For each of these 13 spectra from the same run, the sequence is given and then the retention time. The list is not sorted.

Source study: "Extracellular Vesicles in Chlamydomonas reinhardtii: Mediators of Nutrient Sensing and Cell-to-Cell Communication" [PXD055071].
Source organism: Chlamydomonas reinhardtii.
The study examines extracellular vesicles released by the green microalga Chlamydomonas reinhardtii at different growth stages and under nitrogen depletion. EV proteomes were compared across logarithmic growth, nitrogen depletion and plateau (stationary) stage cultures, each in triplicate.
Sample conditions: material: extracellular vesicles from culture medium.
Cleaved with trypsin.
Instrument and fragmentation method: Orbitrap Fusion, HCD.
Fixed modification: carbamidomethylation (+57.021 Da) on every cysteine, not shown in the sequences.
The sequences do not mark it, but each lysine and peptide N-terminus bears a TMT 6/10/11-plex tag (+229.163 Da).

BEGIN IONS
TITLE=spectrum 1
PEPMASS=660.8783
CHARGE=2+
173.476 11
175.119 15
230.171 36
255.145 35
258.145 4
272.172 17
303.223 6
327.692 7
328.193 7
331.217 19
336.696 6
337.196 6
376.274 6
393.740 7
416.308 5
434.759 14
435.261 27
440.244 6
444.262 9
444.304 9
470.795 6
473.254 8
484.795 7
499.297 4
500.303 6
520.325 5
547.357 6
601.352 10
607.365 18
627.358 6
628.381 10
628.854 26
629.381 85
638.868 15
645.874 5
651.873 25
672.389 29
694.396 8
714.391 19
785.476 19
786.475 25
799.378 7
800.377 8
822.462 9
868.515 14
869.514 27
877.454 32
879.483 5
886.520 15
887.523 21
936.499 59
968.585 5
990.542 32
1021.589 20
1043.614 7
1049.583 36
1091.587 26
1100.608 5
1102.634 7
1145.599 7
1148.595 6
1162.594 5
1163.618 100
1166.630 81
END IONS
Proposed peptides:
#1 TLYSQGGIPR (0.99)
Annotated peaks: 175.119 [y1+] | 272.172 [y2+] | 499.297 [y5+] | 627.358 [y6+] | 714.391 [y7+] | 877.454 [y8+] | 990.542 [y9+] | 331.217 [b1+] | 444.304 [b2+] | 607.365 [b3+] | 694.396 [b4+] | 822.462 [b5+] | 879.483 [b6+] | 936.499 [b7+] | 1049.583 [b8+] | 255.145 [y2-NH3+] | 303.223 [a1+] | 416.308 [a2+] | 1021.589 [a8+] | 651.873 [precursor-H2O++] | 230.171 [whole tag]
Recorded at 16.1 min

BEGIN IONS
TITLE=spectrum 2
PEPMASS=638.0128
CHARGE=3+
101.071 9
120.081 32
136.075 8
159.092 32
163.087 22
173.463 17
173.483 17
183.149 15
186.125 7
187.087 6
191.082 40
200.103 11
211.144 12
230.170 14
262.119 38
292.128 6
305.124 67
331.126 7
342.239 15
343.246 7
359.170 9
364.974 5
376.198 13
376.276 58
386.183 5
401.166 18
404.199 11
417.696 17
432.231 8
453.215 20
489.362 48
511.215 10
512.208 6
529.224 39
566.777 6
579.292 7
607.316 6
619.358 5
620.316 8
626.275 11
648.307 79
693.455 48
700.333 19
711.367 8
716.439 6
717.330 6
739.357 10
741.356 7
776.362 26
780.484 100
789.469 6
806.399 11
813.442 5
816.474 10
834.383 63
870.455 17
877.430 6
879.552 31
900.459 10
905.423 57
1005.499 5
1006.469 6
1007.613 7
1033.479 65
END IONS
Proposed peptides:
#1 SDSEWAQVSGFLK (0.99)
Annotated peaks: 376.276 [y1+] | 489.362 [y2+] | 693.455 [y4+] | 780.484 [y5+] | 879.552 [y6+] | 1007.613 [y7+] | 432.231 [b2+] | 648.307 [b4+] | 834.383 [b5+] | 905.423 [b6+] | 1033.479 [b7+] | 877.430 [a6+] | 200.103 [AQ internal] | 292.128 [SGF internal] | 386.183 [WAQ internal] | 101.071 [Imm-Q] | 120.081 [Imm-F] | 159.092 [Imm-W] | 230.170 [whole tag]
Recorded at 32.1 min

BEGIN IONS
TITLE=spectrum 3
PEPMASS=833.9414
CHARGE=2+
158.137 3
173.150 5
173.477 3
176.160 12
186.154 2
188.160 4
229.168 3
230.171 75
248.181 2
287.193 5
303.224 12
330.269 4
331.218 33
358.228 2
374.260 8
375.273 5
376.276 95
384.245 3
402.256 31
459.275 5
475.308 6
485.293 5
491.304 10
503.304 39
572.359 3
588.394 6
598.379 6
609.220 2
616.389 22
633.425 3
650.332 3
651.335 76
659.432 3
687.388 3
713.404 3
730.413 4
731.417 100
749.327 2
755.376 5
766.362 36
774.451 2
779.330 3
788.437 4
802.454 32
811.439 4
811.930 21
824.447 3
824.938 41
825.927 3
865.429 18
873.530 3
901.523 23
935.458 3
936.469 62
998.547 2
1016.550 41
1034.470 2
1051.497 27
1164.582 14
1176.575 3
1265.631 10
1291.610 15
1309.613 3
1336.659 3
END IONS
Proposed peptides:
#1 TATLDAVDCDK (0.99)
Annotated peaks: 376.276 [y1+] | 491.304 [y2+] | 651.335 [y3+] | 766.362 [y4+] | 865.429 [y5+] | 936.469 [y6+] | 1051.497 [y7+] | 1164.582 [y8+] | 1265.631 [y9+] | 1336.659 [y10+] | 331.218 [b1+] | 402.256 [b2+] | 503.304 [b3+] | 616.389 [b4+] | 731.417 [b5+] | 802.454 [b6+] | 901.523 [b7+] | 1016.550 [b8+] | 1176.575 [b9+] | 1291.610 [b10+] | 1034.470 [y7-NH3+] | 384.245 [b2-H2O+] | 485.293 [b3-H2O+] | 598.379 [b4-H2O+] | 713.404 [b5-H2O+] | 998.547 [b8-H2O+] | 303.224 [a1+] | 374.260 [a2+] | 475.308 [a3+] | 588.394 [a4+] | 873.530 [a7+] | 824.938 [precursor-H2O++] | 230.171 [whole tag]
Recorded at 17.4 min

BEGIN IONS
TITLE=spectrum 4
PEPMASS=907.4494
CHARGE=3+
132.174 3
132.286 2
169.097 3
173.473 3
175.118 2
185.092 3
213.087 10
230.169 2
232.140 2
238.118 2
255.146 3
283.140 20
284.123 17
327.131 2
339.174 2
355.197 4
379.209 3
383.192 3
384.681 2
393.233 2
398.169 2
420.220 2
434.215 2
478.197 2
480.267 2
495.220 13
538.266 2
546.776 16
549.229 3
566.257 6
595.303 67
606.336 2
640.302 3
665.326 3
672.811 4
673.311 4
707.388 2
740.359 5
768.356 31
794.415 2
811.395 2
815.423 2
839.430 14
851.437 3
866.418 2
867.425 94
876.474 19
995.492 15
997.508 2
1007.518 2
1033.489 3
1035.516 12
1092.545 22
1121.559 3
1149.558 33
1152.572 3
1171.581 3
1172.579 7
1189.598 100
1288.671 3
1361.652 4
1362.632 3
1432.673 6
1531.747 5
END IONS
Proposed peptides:
#1 YSCQVPANPDAVPPSGGSTQVFGR (0.99)
Annotated peaks: 175.118 [y1+] | 232.140 [y2+] | 379.209 [y3+] | 606.336 [y5+] | 707.388 [y6+] | 794.415 [y7+] | 851.437 [y8+] | 995.492 [y10+] | 1092.545 [y11+] | 546.776 [y11++] | 1189.598 [y12+] | 595.303 [y12++] | 1288.671 [y13+] | 393.233 [b1+] | 480.267 [b2+] | 640.302 [b3+] | 768.356 [b4+] | 867.425 [b5+] | 1035.516 [b7+] | 1149.558 [b8+] | 1432.673 [b11+] | 1531.747 [b12+] | 538.266 [y11-NH3++] | 1171.581 [y12-H2O+] | 1172.579 [y12-NH3+] | 740.359 [a4+] | 839.430 [a5+] | 1007.518 [a7+] | 1121.559 [a8+] | 169.097 [PA internal] | 185.092 [PS internal] | 213.087 [PD internal] | 283.140 [PAN internal] | 284.123 [PDA internal] | 327.131 [NPD internal] | 383.192 [PDAV internal] | 398.169 [ANPD internal] | 495.220 [PANPD internal] | 566.257 [PANPDA internal] | 230.169 [whole tag]
Recorded at 21.6 min

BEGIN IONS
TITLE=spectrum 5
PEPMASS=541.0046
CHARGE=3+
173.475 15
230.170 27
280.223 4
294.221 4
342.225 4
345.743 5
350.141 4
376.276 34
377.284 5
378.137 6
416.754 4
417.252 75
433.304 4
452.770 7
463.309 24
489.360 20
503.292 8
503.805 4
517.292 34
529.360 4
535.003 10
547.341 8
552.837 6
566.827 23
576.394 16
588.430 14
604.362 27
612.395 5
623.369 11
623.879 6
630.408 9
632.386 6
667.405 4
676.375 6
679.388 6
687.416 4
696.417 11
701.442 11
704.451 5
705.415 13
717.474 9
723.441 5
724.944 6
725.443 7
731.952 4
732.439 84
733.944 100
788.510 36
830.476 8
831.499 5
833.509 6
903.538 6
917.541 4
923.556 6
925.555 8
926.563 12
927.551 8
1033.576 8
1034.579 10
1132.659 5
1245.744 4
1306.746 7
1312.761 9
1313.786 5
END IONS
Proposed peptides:
#1 KMDAEVLK (0.99)
Annotated peaks: 376.276 [y1+] | 489.360 [y2+] | 588.430 [y3+] | 717.474 [y4+] | 788.510 [y5+] | 903.538 [y6+] | 1034.579 [y7+] | 294.221 [b1++] | 833.509 [b3+] | 417.252 [b3++] | 452.770 [b4++] | 1033.576 [b5+] | 517.292 [b5++] | 1132.659 [b6+] | 566.827 [b6++] | 1245.744 [b7+] | 623.369 [b7++] | 701.442 [b2-NH3+] | 535.003 [precursor-H2O+++] | 230.170 [whole tag]
Recorded at 18.9 min

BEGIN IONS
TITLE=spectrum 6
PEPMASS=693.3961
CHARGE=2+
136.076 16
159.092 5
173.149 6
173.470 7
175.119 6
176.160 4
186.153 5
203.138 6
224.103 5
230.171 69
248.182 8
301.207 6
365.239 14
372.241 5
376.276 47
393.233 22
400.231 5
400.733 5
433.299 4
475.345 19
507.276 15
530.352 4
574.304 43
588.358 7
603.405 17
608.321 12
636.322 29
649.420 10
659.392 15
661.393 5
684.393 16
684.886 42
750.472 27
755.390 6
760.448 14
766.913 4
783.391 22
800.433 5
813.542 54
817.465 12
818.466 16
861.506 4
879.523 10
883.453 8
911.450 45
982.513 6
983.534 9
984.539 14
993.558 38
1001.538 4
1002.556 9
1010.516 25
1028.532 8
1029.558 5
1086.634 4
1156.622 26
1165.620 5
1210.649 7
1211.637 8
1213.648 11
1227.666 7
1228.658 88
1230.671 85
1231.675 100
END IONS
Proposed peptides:
#1 YNEFQVK (0.99)
Annotated peaks: 376.276 [y1+] | 475.345 [y2+] | 603.405 [y3+] | 750.472 [y4+] | 879.523 [y5+] | 993.558 [y6+] | 393.233 [b1+] | 507.276 [b2+] | 636.322 [b3+] | 783.391 [b4+] | 911.450 [b5+] | 1010.516 [b6+] | 861.506 [y5-H2O+] | 365.239 [a1+] | 608.321 [a3+] | 755.390 [a4+] | 883.453 [a5+] | 684.393 [precursor-H2O++] | 684.886 [precursor-NH3++] | 136.076 [Imm-Y] | 230.171 [whole tag]
Recorded at 20.0 min

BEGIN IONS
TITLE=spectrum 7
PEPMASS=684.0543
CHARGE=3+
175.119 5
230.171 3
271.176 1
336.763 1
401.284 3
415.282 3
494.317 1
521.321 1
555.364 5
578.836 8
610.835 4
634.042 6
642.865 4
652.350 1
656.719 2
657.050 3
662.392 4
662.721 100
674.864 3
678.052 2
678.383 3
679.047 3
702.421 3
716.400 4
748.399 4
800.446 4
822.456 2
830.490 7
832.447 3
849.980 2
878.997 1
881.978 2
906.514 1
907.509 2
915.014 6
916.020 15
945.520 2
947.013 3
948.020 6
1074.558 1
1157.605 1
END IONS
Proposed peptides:
#1 LKEM(+15.99)EDQFPAVIR (0.99)
Annotated peaks: 175.119 [y1+] | 555.364 [y5+] | 830.490 [y7+] | 945.520 [y8+] | 1074.558 [y9+] | 415.282 [b3++] | 610.835 [b6++] | 674.864 [b7++] | 748.399 [b8++] | 832.447 [b10++] | 881.978 [b11++] | 271.176 [y2-NH3+] | 1157.605 [y10-CH4SO+] | 662.721 [precursor-CH4SO+++] | 678.052 [precursor-H2O+++] | 678.383 [precursor-NH3+++] | 230.171 [whole tag]
Recorded at 23.9 min

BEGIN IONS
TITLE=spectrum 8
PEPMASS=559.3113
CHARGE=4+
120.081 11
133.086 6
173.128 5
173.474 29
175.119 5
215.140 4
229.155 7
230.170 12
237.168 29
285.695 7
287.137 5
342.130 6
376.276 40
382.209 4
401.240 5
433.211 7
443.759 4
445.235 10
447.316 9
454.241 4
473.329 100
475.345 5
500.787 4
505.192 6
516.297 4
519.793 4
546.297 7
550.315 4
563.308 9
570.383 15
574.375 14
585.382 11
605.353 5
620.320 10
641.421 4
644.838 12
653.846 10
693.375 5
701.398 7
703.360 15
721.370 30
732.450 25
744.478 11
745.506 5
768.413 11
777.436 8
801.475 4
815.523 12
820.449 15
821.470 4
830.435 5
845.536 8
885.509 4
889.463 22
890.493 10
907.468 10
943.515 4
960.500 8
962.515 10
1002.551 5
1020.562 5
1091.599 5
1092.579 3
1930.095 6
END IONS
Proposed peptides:
#1 LELFLPEDYPM(+15.99)APPK (0.99)
Annotated peaks: 376.276 [y1+] | 473.329 [y2+] | 237.168 [y2++] | 570.383 [y3+] | 285.695 [y3++] | 641.421 [y4+] | 885.509 [y6+] | 585.382 [b3+] | 732.450 [b4+] | 845.536 [b5+] | 342.130 [PED internal] | 505.192 [PEDY internal] | 120.081 [Imm-F] | 230.170 [whole tag]
Recorded at 35.3 min

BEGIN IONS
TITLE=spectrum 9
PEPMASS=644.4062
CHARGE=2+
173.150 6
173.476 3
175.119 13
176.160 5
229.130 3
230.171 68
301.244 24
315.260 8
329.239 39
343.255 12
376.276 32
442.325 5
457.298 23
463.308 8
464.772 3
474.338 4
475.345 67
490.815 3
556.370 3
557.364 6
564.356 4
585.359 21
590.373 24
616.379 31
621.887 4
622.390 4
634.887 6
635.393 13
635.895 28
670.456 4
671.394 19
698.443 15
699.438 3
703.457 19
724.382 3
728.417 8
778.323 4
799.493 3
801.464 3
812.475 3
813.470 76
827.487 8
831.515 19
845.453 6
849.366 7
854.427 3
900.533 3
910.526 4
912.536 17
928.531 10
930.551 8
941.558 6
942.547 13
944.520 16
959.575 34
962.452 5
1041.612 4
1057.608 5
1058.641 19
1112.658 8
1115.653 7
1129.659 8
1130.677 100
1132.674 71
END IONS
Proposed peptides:
#1 VQQLDVK (0.99)
Annotated peaks: 376.276 [y1+] | 475.345 [y2+] | 590.373 [y3+] | 703.457 [y4+] | 831.515 [y5+] | 959.575 [y6+] | 329.239 [b1+] | 457.298 [b2+] | 585.359 [b3+] | 698.443 [b4+] | 813.470 [b5+] | 912.536 [b6+] | 941.558 [y6-H2O+] | 942.547 [y6-NH3+] | 301.244 [a1+] | 557.364 [a3+] | 635.895 [precursor-NH3++] | 230.171 [whole tag]
Recorded at 18.0 min

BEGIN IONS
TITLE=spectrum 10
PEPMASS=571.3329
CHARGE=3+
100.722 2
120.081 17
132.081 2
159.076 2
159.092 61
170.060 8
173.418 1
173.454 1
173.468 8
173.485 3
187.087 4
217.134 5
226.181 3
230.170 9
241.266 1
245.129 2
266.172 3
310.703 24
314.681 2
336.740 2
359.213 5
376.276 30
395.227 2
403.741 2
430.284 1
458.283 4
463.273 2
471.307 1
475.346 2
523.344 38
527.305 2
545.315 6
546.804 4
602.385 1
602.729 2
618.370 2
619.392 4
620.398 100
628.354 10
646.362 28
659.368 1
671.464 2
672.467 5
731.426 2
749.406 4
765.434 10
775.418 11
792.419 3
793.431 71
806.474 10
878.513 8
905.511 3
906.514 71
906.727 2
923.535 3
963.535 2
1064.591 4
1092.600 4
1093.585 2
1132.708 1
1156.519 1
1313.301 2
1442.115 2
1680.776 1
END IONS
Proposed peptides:
#1 EVSTFLWPFK (0.99)
Annotated peaks: 376.276 [y1+] | 523.344 [y2+] | 620.398 [y3+] | 310.703 [y3++] | 806.474 [y4+] | 403.741 [y4++] | 359.213 [b1+] | 458.283 [b2+] | 545.315 [b3+] | 646.362 [b4+] | 793.431 [b5+] | 906.514 [b6+] | 1092.600 [b7+] | 602.385 [y3-H2O+] | 395.227 [y4-NH3++] | 527.305 [b3-H2O+] | 628.354 [b4-H2O+] | 775.418 [b5-H2O+] | 430.284 [a2+] | 618.370 [a4+] | 765.434 [a5+] | 217.134 [PF-CO internal] | 245.129 [PF internal] | 120.081 [Imm-F] | 159.092 [Imm-W] | 230.170 [whole tag]
Recorded at 36.8 min

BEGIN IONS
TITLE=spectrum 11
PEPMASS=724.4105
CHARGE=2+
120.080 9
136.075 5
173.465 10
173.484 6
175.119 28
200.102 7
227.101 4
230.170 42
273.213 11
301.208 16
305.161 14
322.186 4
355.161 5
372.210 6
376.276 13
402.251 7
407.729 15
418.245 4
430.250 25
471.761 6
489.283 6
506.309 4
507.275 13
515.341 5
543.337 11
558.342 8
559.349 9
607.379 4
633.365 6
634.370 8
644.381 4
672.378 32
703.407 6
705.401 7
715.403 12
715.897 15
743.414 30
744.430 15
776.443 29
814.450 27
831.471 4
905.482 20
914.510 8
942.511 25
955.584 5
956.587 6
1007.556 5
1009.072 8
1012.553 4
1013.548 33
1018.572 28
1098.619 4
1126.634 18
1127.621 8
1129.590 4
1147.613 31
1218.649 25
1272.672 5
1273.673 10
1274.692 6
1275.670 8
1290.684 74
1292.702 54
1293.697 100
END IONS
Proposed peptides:
#1 AELEAAQALFR (0.99)
Annotated peaks: 175.119 [y1+] | 322.186 [y2+] | 506.309 [y4+] | 634.370 [y5+] | 705.401 [y6+] | 776.443 [y7+] | 905.482 [y8+] | 1018.572 [y9+] | 1147.613 [y10+] | 301.208 [b1+] | 430.250 [b2+] | 543.337 [b3+] | 672.378 [b4+] | 743.414 [b5+] | 814.450 [b6+] | 942.511 [b7+] | 1013.548 [b8+] | 1126.634 [b9+] | 305.161 [y2-NH3+] | 418.245 [y3-NH3+] | 489.283 [y4-NH3+] | 273.213 [a1+] | 402.251 [a2+] | 515.341 [a3+] | 644.381 [a4+] | 914.510 [a7+] | 715.403 [precursor-H2O++] | 715.897 [precursor-NH3++] | 200.102 [AQ internal] | 120.080 [Imm-F] | 230.170 [whole tag]
Recorded at 30.5 min

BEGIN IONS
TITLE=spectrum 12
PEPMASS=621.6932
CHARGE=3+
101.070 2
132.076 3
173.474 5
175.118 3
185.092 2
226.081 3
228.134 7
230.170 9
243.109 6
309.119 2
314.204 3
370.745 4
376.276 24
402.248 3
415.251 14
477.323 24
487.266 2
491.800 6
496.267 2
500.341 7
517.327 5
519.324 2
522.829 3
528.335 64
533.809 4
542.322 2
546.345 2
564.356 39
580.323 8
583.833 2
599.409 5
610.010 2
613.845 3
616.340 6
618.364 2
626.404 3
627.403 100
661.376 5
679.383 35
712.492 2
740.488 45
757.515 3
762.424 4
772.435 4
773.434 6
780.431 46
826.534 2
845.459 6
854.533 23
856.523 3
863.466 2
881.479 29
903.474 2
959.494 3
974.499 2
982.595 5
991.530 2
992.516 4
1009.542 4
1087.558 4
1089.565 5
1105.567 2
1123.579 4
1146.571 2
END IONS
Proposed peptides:
#1 GGAIVLNQTTDSTK (0.99)
Annotated peaks: 376.276 [y1+] | 477.323 [y2+] | 564.356 [y3+] | 679.383 [y4+] | 780.431 [y5+] | 881.479 [y6+] | 1009.542 [y7+] | 1123.579 [y8+] | 415.251 [b3+] | 528.335 [b4+] | 627.403 [b5+] | 740.488 [b6+] | 854.533 [b7+] | 982.595 [b8+] | 546.345 [y3-H2O+] | 661.376 [y4-H2O+] | 762.424 [y5-H2O+] | 863.466 [y6-H2O+] | 991.530 [y7-H2O+] | 992.516 [y7-NH3+] | 496.267 [y7-H2O++] | 1105.567 [y8-H2O+] | 500.341 [a4+] | 599.409 [a5+] | 712.492 [a6+] | 826.534 [a7+] | 228.134 [LN internal] | 243.109 [NQ internal] | 101.070 [Imm-Q] | 230.170 [whole tag]
Recorded at 18.1 min

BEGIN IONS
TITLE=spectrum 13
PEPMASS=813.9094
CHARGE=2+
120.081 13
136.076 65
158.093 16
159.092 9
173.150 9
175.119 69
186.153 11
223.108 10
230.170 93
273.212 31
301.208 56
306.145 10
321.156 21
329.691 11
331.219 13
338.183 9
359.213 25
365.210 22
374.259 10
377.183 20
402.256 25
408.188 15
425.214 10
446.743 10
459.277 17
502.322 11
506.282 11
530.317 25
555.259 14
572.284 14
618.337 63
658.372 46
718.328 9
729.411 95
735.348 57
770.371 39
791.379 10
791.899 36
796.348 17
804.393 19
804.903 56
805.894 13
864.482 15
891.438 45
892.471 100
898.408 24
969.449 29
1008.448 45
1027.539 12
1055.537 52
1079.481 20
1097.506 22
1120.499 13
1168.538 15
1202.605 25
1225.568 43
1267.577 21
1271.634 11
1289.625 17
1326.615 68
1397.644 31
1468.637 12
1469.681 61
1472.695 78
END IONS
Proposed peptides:
#1 ATGAQAYYFSYR (0.99)
Annotated peaks: 175.119 [y1+] | 338.183 [y2+] | 425.214 [y3+] | 572.284 [y4+] | 735.348 [y5+] | 898.408 [y6+] | 969.449 [y7+] | 1097.506 [y8+] | 1168.538 [y9+] | 1225.568 [y10+] | 1326.615 [y11+] | 301.208 [b1+] | 402.256 [b2+] | 459.277 [b3+] | 530.317 [b4+] | 658.372 [b5+] | 729.411 [b6+] | 892.471 [b7+] | 1055.537 [b8+] | 1202.605 [b9+] | 158.093 [y1-NH3+] | 321.156 [y2-NH3+] | 408.188 [y3-NH3+] | 555.259 [y4-NH3+] | 718.328 [y5-NH3+] | 1271.634 [b10-H2O+] | 273.212 [a1+] | 374.259 [a2+] | 502.322 [a4+] | 864.482 [a7+] | 1027.539 [a8+] | 804.903 [precursor-H2O++] | 120.081 [Imm-F] | 136.076 [Imm-Y] | 230.170 [whole tag]
Recorded at 21.2 min